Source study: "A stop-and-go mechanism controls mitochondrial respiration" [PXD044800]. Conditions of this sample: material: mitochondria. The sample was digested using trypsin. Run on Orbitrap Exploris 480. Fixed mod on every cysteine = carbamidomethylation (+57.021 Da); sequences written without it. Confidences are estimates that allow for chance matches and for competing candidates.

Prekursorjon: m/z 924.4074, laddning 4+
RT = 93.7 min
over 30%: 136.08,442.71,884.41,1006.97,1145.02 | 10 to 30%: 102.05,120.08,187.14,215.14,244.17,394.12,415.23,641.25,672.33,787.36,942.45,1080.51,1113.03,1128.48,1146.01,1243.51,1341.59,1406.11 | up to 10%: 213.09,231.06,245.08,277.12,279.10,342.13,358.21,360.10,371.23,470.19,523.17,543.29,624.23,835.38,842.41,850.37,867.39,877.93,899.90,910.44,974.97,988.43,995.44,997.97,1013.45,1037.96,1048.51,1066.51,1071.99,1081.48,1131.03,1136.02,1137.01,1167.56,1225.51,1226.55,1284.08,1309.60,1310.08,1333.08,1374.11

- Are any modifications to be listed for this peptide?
  Yes. Modification(s): oxidation on M15.

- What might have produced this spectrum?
  TLVGVSHTNEEVRNM[Oxidation]AEEFEYDDEPDEQGNPK
Conf.: 0.99

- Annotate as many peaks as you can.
  102.05 [imm(E)], 120.08 [imm(F)], 136.08 [imm(Y)], 187.14 [a2], 213.09 [int(PD)], 215.14 [b2], 231.06 [int(DD)], 244.17 [y2], 245.08 [int(DE)], 277.12 [int(EF)], 279.10 [int(YD)], 358.21 [y3], 360.10 [int(DDE)], 371.23 [b4], 394.12 [int(YDD)], 415.23 [y4], 442.71 [y8++], 470.19 [int(PDEQ)], 523.17 [int(EYDD)], 543.29 [y5], 641.25 [int(PDEQGN)], 672.33 [y6], 787.36 [y7], 842.41 [b15++], 867.39 [y8-NH3], 877.93 [b16++], 884.41 [y8], 942.45 [b17++], 995.44 [y9-H2O], 997.97 [b18-H2O++], 1006.97 [b18++], 1013.45 [y9], 1071.99 [b19-NH3++], 1080.51 [b19++], 1128.48 [y10], 1136.02 [b20-H2O++], 1145.02 [b20++], 1167.56 [b11], 1225.51 [y11-H2O], 1226.55 [b21++], 1243.51 [y11], 1284.08 [b22++], 1333.08 [b23-NH3++], 1341.59 [b23++], 1406.11 [b24++]

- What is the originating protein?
  Cytochrome c1, heme protein, mitochondrial (CYT1, P07143), residues 114 to 145.

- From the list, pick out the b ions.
  b2, b4, b11, b15, b16, b17, b18, b19, b20, b21, b22, b23 and b24.

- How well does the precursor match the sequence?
  -0.2 ppm, based on a calculated m/z of 924.4076.

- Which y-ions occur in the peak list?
  y2, y3, y4, y5, y6, y7, y8, y9, y10 and y11.